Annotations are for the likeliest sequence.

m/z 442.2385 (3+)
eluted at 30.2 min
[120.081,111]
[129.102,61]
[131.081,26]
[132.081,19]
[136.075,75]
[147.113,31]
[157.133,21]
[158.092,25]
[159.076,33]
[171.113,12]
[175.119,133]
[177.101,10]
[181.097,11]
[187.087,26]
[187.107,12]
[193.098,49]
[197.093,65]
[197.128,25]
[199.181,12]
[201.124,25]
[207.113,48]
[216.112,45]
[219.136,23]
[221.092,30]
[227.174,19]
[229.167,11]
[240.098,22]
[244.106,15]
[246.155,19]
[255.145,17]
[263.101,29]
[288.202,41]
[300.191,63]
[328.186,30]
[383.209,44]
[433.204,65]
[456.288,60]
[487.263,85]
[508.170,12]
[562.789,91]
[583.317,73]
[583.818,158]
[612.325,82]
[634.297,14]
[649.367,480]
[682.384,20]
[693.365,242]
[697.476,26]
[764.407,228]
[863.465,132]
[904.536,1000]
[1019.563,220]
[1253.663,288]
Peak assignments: {"y1+ +R": 175.119, "y2+ +L": 288.202, "y5+ +PYT": 649.367, "y7+ +VR": 904.536, "y8+ +D": 1019.563, "y9++ +F": 583.818, "y10+ +S": 1253.663, "b2+ +AS": 159.076, "y1-NH3+": 158.092, "a2+": 131.081, "FD internal": 263.101, "imm. F": 120.081, "imm. Y": 136.075}
ID: ASFDVRPYTLR
ID confidence: 99%
Modified residues: none | Calculated monoisotopic mass: 1323.6935 Da | Mass error: +0.1 ppm | Share of listed intensity explained: 58% | Backbone bonds with an ion: 7 of 10 | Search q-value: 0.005 | Protein: LysM domain-containing protein (CHLRE_09g393765v5, A8J094) | Neutral mass: 1323.694 Da

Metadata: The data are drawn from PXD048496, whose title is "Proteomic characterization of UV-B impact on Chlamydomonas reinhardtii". Taxonomy: Chlamydomonas reinhardtii. Sample conditions: material: cells, membrane-enriched pellet; treatment: control (UV-B blocked); time: 16 h; medium: High Salt Medium. The protein sample was treated with trypsin for digestion. Instrument used: Q Exactive HF.